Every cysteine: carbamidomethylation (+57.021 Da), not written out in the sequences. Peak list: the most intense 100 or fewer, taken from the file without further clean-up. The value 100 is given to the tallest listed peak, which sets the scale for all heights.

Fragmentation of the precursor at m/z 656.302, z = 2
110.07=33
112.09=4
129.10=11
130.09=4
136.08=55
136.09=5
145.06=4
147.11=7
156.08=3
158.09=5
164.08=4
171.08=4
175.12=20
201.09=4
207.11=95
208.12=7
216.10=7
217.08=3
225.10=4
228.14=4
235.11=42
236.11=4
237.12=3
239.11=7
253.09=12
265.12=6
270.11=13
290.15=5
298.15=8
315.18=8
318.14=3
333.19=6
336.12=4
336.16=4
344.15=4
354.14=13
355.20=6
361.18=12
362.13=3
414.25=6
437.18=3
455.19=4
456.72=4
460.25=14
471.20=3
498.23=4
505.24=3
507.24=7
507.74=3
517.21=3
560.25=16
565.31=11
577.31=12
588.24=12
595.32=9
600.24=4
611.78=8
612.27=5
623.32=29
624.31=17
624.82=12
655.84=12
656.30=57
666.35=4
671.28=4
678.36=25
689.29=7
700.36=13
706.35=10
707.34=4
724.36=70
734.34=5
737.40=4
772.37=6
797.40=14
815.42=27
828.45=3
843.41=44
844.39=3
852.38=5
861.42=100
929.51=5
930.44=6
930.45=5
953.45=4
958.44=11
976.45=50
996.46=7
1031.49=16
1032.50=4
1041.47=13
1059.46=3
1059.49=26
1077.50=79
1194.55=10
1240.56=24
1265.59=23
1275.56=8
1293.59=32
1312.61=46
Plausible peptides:
1. AYTDHTYVAS[Formyl]R: very likely
Intensity explained: 61%; Cleavages seen: 10 of 10; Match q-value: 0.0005; Precursor neutral mass: 1310.589 Da
Assignments: immonium H 110.07, immonium R-NH3 112.09, immonium Y 136.08, y1-NH3 158.09, y1 175.12, a2 207.11, a2 isotope 208.12, int. TD 217.08, int. DH-CO 225.10, b2 235.11, b2 isotope 236.11, int. YT-CO 237.12, int. HT 239.11, int. DH 253.09, int. YT 265.12, y2 290.15, b3-H2O 318.14, b3 336.16, y3-NH3 344.15, int. TDH 354.14, y3 361.18, int. TDHT 455.19, y4 460.25, int. YTDH 517.21, b10-H2O(2+) 560.25, b5 588.24, y10-H2O(2+) 611.78, y10-NH3(2+) 612.27, y5 623.32, b6-H2O 671.28, b6 689.29, y6-H2O 706.35, y6-NH3 707.34, y6 724.36, y7-H2O 843.41, y7-NH3 844.39, y7 861.42, y8-H2O 958.44, y8 976.45, y9-H2O 1059.49, y9 1077.50, y10 1240.56

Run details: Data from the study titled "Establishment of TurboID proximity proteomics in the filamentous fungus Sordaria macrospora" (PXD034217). Taxon: Sordaria macrospora. Sample conditions: material: mycelium; medium: Sordaria Westergaard's medium with 50 nM biotin and 40 mg/L arginine; time: 4 days growth; treatment: biotin boost 10 µM, 30 min; extract: biotin affinity purification (Strep-Tactin). enzyme=trypsin. The instrument used was Q Exactive HF. Where isotope peaks gave a fragment's charge, it was converted to its singly charged m/z.